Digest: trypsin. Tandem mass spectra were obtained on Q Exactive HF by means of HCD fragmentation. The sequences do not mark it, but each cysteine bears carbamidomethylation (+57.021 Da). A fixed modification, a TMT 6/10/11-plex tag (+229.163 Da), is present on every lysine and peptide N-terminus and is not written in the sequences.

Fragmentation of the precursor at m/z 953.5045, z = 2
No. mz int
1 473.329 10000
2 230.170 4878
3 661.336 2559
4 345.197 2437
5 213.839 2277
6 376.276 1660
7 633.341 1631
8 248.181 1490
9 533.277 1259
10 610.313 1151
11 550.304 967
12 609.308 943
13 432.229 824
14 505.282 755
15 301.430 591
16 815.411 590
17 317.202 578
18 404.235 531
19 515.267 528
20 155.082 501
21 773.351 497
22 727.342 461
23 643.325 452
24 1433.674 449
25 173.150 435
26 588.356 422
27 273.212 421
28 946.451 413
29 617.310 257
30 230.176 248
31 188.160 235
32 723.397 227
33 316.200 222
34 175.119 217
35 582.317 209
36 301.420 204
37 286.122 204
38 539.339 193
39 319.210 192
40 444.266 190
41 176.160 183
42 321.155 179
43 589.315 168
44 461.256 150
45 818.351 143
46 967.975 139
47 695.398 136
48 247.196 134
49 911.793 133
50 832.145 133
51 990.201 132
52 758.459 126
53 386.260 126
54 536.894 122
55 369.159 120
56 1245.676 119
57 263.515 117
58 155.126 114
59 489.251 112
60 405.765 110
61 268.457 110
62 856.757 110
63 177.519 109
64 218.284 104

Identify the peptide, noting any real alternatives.
* DSTQPGMTTGLDPK (99%)

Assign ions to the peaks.
376.276 y1, 473.329 y2, 588.356 y3, 758.459 y5, 1245.676 y10, 345.197 b1, 432.229 b2, 533.277 b3, 661.336 b4, 815.411 b6, 946.451 b7, 1433.674 b12, 515.267 b3-H2O, 643.325 b4-H2O, 317.202 a1, 404.235 a2, 505.282 a3, 633.341 a4, 155.082 int. PG, 286.122 int. PGM, 230.170 intact tag

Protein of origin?
LIM domain-containing protein 1 (Limd1, Q9QXD8), residues 350 to 363.